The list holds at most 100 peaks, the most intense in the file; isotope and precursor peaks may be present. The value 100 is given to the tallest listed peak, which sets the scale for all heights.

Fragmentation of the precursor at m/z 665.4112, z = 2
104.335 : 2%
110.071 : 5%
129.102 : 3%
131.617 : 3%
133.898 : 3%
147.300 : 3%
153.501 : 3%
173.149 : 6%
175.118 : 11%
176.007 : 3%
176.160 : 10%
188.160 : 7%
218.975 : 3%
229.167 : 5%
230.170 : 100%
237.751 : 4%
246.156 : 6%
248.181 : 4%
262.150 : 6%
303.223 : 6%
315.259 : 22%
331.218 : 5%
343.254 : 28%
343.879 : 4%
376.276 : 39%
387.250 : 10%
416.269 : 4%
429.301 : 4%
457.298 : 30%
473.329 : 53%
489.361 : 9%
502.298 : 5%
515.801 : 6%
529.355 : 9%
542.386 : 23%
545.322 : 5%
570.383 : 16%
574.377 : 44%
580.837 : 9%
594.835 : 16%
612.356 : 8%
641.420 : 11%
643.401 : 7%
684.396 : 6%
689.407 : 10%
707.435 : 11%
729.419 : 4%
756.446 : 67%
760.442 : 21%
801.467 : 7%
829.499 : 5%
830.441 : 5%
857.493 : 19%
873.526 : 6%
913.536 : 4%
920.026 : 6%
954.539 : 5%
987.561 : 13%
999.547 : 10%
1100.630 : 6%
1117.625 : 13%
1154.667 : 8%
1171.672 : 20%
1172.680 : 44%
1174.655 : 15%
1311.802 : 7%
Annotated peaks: 230.170 = tag ion, 315.259 = a1, 343.254 = b1, 376.276 = y1, 429.301 = a2, 457.298 = b2, 473.329 = y2, 542.386 = a3, 570.383 = b3, 574.377 = y3, 641.420 = b4, 689.407 = y4, 756.446 = b5, 760.442 = y5, 829.499 = a6, 857.493 = b6, 873.526 = y6, 954.539 = b7, 987.561 = y7
Leading candidate: (tmt)-LNIADTPK(tmt)
Estimated confidence: almost certain
Elemental formula: C54[13C]8H106N12[15N]2O17 | Monoisotopic mass: 1328.8069 Da | Matched intensity: 59% | Bonds covered: 7 of 7 | Source protein: SUN domain-containing ossification factor (SUCO, A0A8C0LZV5) | Residues: 839-846 | Organism: Canis lupus

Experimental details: The sample material stems from Canis lupus familiaris. Sample details: strain: MDCK-II. The peptides come from proteins digested with trypsin. The data come from Orbitrap Fusion Lumos.